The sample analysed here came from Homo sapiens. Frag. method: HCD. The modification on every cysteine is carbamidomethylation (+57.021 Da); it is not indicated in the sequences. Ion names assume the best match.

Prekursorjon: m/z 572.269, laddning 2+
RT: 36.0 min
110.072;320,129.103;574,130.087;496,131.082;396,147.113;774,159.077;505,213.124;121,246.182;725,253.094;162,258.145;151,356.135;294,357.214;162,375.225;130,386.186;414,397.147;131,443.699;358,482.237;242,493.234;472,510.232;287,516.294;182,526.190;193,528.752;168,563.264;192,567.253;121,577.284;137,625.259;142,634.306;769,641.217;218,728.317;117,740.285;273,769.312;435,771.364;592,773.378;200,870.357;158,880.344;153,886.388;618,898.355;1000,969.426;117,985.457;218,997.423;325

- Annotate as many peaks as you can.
  y1 +K 147.113, y2 +V 246.182, y3 +E 375.225, y5 +SD 577.284, y6 +G 634.306, y7 +H 771.364, y7++ 386.186, y8 +D 886.388, y8++ 443.699, y9 +V 985.457, y9++ 493.234, y10++ +A 528.752, b2 +SA 159.077, b3 +V 258.145, b5 +DH 510.232, b6 +G 567.253, b8 +SD 769.312, b9 +E 898.355, b10 +V 997.423, y1-H2O 129.103, y1-NH3 130.087, y3-H2O 357.214, b9-H2O 880.344, a2 131.082, a5 482.237, a9 870.357, a10 969.426, p-H2O++ 563.264, int DH 253.094, int DHGS 397.147, immonium H 110.072

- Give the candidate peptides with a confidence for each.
  SAVDHGSDEVK
Probability: 99%
Alternatives: nothing close

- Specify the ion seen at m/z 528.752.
  The ion y10++ gives the peak at m/z 528.752; it corresponds to the last 10 residues (AVDHGSDEVK), charge 2+.

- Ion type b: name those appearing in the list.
  b2, b3, b5, b6, b8, b9 and b10.

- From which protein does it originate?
  T-complex protein 1 subunit beta (CCT2, P78371), residues 144 to 154.

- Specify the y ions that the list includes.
  y1, y2, y3, y5, y6, y7, y8, y9 and y10.